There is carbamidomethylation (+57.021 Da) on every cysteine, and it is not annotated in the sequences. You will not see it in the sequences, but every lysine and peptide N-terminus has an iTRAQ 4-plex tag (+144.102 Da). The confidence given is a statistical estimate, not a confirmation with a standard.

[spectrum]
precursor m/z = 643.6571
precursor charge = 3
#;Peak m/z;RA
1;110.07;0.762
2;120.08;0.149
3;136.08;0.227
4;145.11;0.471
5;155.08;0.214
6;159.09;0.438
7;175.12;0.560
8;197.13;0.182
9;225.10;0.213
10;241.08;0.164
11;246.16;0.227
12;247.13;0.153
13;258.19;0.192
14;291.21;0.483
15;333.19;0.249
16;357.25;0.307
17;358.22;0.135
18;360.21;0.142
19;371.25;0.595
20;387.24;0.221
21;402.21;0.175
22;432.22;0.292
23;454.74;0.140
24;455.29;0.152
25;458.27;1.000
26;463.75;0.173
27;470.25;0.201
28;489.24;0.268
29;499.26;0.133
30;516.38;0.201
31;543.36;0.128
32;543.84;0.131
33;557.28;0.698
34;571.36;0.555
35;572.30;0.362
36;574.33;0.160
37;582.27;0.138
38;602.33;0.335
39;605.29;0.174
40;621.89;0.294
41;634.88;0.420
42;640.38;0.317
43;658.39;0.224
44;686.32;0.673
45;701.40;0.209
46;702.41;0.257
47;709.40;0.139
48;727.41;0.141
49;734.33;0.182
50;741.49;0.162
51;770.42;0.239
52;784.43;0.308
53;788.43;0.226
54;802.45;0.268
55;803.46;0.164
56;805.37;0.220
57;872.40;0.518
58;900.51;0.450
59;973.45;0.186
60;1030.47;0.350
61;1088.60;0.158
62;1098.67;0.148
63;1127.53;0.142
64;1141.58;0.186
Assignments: y1 at 175.12, y2 at 246.16, y3 at 333.19, y4 at 470.25, y5 at 557.28, y6 at 686.32, y7 at 872.40, y8 at 973.45, y9 at 1030.47, y10 at 1127.53, b1 at 258.19, b2 at 387.24, b3 at 458.27, b4 at 571.36, b5 at 658.39, b7 at 802.45, b5-H2O at 640.38, b6-H2O at 727.41, b7-H2O at 784.43, a4 at 543.36, int(GP) at 155.08, int(SH) at 225.10, imm. H at 110.07, imm. W at 159.09, cleaved tag at 145.11
Putative peptide: LEALSSGPGTWESHSAR
Confidence in the match: confident
Not ruled out: none
Modified residues: only the fixed ones
Chemical formula: C80[13C]3H129N24[15N]O28
Calculated mass: 1927.9510 Da
Error: -0.8 ppm
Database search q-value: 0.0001
Source protein: ATP-binding cassette sub-family A member 2 (Abca2, P41234)
Precursor neutral mass: 1927.949 Da

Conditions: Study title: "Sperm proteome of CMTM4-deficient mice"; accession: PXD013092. The analysed material came from Mus musculus. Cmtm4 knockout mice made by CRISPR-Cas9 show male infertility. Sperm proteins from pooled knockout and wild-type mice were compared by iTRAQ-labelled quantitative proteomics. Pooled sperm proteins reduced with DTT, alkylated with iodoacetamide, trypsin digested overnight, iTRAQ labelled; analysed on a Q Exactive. Sample conditions: material: sperm; itraq mix: Cmtm4 knockout and wild type. The protein sample was treated with trypsin for digestion. Acquisition instrument: Q Exactive.